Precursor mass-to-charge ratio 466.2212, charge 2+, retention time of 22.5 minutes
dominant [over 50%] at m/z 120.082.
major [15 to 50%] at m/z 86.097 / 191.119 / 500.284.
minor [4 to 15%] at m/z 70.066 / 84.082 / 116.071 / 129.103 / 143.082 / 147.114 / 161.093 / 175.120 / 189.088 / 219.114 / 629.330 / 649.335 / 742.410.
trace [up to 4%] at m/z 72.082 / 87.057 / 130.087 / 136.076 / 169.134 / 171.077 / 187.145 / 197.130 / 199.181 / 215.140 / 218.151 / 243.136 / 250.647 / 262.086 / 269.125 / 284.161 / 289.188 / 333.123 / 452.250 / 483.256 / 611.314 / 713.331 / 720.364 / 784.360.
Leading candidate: FANM[+15.9949]YAAK [99%]
Mods: oxidation on M4 | Chemical formula: C42H62N10O12S | Matched intensity: 56% | Cleavages seen: 6 of 7 | From protein: Elongation factor 2 (LMXM_36_0180, E9ASD6) | Position in protein: 223-230 | Measured neutral mass: 930.428 Da | Order not fixed by the main ion series: N3-M4
What each peak is: 84.08 -> imm K-NH3 | 87.06 -> imm N | 120.08 -> imm F | 129.10 -> y1-H2O | 130.09 -> y1-NH3 | 136.08 -> imm Y | 143.08 -> internal AA | 147.11 -> y1 | 191.12 -> a2 | 218.15 -> y2 | 219.11 -> b2 | 262.09 -> internal NM[+15.9949] | 289.19 -> y3 | 333.12 -> internal ANM[+15.9949] | 452.25 -> y4 | 649.34 -> y6-CH4SO | 713.33 -> y6 | 784.36 -> y7

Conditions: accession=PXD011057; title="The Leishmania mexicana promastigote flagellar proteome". The sample was prepared from Leishmania mexicana MHOM/GT/2001/U1103. Sample details: run type: fraction series; time: promastigote stage; material: deflagellated cell bodies; extract: detergent-soluble (1% octylglucoside supernatant); fraction: gel slice 3. The proteins underwent trypsin digestion. Which instrument? Q Exactive.